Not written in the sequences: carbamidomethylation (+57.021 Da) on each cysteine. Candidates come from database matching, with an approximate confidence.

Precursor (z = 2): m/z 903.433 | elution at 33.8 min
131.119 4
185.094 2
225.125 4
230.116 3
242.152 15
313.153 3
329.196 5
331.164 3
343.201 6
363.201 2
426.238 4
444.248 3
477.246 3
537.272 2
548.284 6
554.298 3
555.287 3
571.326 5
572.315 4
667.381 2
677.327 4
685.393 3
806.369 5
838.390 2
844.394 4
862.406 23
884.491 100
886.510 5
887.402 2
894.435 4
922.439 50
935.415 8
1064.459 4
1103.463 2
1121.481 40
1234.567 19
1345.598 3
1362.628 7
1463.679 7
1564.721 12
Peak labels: 225.125: b2-NH3; 230.116: int QT; 242.152: b2; 313.153: int QTT-H2O; 331.164: int QTT; 343.201: b3; 363.201: y3; 426.238: b4-H2O; 444.248: b4; 477.246: y4; 548.284: y5; 554.298: b5-H2O; 555.287: b5-NH3; 572.315: b5; 667.381: b6-H2O; 677.327: y6; 685.393: b6; 806.369: y7; 894.435: precursor-H2O++; 935.415: y8; 1064.459: y9; 1103.463: y10-H2O; 1121.481: y10; 1234.567: y11; 1345.598: y12-NH3; 1362.628: y12; 1463.679: y13; 1564.721: y14
Peptide call: IQTTQLGEEEEANTSR
Conf.: firm
Other possibilities: none in contention
Elemental formula: C72H120N22O32 | Calculated mass: 1804.8439 Da | Explained intensity: 47% | Bonds covered: 12 of 15

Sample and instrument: In terms of species, the sample is from Homo sapiens. Fragmentation mode: HCD.